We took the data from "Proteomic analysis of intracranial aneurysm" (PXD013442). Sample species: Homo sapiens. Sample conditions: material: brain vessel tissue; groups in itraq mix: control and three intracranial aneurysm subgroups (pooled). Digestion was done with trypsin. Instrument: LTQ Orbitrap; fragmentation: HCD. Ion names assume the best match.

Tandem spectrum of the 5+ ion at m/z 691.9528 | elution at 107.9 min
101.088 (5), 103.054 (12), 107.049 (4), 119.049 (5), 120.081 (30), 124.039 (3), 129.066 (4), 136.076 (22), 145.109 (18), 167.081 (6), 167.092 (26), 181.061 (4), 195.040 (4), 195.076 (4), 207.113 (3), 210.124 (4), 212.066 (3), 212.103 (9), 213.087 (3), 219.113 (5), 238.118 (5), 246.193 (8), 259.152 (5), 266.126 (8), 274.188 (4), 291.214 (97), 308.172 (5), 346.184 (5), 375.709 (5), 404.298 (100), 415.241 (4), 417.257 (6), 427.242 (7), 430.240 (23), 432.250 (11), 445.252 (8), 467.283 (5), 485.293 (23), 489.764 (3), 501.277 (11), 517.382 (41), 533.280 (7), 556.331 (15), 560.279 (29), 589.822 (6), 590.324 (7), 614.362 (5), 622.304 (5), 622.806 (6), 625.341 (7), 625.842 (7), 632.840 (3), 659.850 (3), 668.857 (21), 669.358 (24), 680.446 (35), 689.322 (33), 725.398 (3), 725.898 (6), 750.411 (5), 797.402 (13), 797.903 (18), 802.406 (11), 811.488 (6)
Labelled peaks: 291.214 [y1] | 404.298 [y2] | 517.382 [y3] | 680.446 [y4] | 811.488 [y5] | 625.341 [y8(2+)] | 668.857 [y9(2+)] | 259.152 [b1] | 346.184 [b2] | 445.252 [b3] | 560.279 [b4] | 689.322 [b5] | 802.406 [b6] | 274.188 [y1-NH3] | 659.850 [y9-H2O(2+)] | 427.242 [b3-H2O] | 417.257 [a3] | 120.081 [immonium F] | 136.076 [immonium Y] | 145.109 [cleaved tag] | 625.842 [y8(2+) M+1] | 669.358 [y9(2+) M+1]
Candidate: (+144.10)-NSVDELNNNVEAVSQTSSSSFQYMYLLK(+144.10) [0.90]
Molecular formula: C144[13C]6H235N37[15N]2O52S
Calculated mass: 3454.6806 Da
Explained intensity: 62%
Cleavages seen: 13 of 27
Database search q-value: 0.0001
Protein match: Fibrinogen beta chain (FGB, P02675)
Residues: 125-152
Organism: Homo sapiens
Neutral mass: 3454.728 Da